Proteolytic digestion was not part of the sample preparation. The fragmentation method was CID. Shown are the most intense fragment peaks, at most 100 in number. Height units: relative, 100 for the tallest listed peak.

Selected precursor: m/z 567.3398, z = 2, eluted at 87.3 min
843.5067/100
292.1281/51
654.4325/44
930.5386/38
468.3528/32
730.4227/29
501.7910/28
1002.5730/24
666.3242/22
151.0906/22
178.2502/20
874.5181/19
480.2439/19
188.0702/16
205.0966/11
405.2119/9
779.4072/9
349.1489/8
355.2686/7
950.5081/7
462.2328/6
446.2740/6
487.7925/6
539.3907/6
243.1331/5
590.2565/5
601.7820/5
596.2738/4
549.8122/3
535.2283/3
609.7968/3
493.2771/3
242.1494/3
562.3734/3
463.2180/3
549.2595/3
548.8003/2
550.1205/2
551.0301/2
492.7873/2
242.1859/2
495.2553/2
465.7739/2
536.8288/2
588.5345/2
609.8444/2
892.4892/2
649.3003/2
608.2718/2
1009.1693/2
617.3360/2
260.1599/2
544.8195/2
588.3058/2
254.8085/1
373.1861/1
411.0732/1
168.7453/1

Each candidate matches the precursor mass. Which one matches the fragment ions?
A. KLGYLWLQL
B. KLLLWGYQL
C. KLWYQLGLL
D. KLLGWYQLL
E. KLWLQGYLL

The answer is B. b and y ions matched to peaks: 6 for A, 12 for B, 4 for C, 6 for D and 4 for E.

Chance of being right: 0.99
Fragment matches:
242.1494	y2-H2O
242.1859	b2
243.1331	y2-NH3
260.1599	y2
349.1489	internal GYQ
355.2686	b3
462.2328	y4-H2O
463.2180	y4-NH3
468.3528	b4
480.2439	y4
492.7873	b8-H2O^2
493.2771	b8-NH3^2
501.7910	b8^2
535.2283	internal WGYQ
649.3003	y5-NH3
654.4325	b5
666.3242	y5
779.4072	y6
874.5181	b7
892.4892	y7
1002.5730	b8
Probably co-isolated: ALFRELISW/2 at m/z 567.82, with y1 205.0966, y2 292.1281, y3 405.2119, b5 617.3360, b6 730.4227, b7 843.5067, b8 930.5386, y7 950.5081